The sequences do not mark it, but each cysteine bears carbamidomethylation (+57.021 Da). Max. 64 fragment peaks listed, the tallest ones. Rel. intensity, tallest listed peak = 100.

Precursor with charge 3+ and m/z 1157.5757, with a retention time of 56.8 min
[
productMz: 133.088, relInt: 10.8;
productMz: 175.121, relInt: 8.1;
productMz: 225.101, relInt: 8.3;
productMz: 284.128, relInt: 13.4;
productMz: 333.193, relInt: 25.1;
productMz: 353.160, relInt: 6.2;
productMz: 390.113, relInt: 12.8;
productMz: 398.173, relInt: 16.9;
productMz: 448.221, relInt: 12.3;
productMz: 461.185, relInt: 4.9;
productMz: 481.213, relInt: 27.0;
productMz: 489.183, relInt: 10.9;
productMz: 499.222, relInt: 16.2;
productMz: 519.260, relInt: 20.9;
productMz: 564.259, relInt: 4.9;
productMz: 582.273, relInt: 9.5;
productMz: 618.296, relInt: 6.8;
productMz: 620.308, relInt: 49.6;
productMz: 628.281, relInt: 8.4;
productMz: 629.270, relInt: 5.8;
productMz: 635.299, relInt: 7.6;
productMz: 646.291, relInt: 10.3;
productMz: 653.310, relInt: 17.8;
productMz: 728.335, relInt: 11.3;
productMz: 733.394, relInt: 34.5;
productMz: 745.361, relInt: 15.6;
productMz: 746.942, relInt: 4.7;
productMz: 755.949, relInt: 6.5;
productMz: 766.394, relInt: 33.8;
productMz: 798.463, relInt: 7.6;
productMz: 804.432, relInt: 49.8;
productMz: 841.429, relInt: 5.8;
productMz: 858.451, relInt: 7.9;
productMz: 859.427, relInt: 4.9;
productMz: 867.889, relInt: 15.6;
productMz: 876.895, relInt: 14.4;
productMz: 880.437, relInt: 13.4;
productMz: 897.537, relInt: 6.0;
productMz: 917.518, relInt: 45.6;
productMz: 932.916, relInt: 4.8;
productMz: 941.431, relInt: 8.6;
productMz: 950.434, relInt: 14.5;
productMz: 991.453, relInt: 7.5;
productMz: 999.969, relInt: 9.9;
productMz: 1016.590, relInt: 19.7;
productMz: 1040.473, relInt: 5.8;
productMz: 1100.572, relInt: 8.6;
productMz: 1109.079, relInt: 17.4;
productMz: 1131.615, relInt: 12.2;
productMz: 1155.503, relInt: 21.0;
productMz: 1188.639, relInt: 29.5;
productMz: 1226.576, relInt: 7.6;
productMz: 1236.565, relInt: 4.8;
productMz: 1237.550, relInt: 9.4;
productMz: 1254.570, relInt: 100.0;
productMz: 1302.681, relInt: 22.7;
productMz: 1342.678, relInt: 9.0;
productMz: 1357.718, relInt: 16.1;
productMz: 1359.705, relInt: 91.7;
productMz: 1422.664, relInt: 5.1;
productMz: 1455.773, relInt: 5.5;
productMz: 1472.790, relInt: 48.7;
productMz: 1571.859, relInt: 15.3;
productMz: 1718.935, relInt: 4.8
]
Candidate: SHQQTAINCDVPADNTFVLGNGDVLALTADSAR
P(correct): 0.99
Modifications: only the fixed ones | Chemical formula: C145H232N44O53S | Error: +15.0 ppm | From protein: Ribonuclease J (rnjA, A0A1D2KE14) | Protein positions: 398-430
Interpreted peaks:
175.121: y1
225.101: b2
284.128: int PAD
333.193: y3
353.160: b3
390.113: int NCD
398.173: int PADN
448.221: y4
489.183: int NCDV
499.222: int PADNT
519.260: y5
564.259: b5-H2O
582.273: b5
620.308: y6
635.299: b6-H2O
646.291: int PADNTF
653.310: b6
733.394: y7
766.394: b7
804.432: y8
867.889: b16-H2O^2
876.895: b16^2
880.437: b8
917.518: y9
941.431: b17-H2O^2
950.434: b17^2
991.453: b18-NH3^2
999.969: b18^2
1016.590: y10
1040.473: b9
1100.572: y22-NH3^2
1109.079: y22^2
1131.615: y11
1155.503: b10
1188.639: y12
1226.576: a11
1236.565: b11-H2O
1237.550: b11-NH3
1254.570: b11
1302.681: y13
1342.678: y14-NH3
1359.705: y14
1422.664: b13
1455.773: y15-NH3
1472.790: y15
1571.859: y16
1718.935: y17

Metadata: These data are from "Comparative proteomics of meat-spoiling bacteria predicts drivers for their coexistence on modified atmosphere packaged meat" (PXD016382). The sample: material: bacterial cells; medium: meat simulation medium; time: exponential growth phase. For digestion, trypsin was used. The instrument in this experiment was Q Exactive HF-X; ions were fragmented by HCD.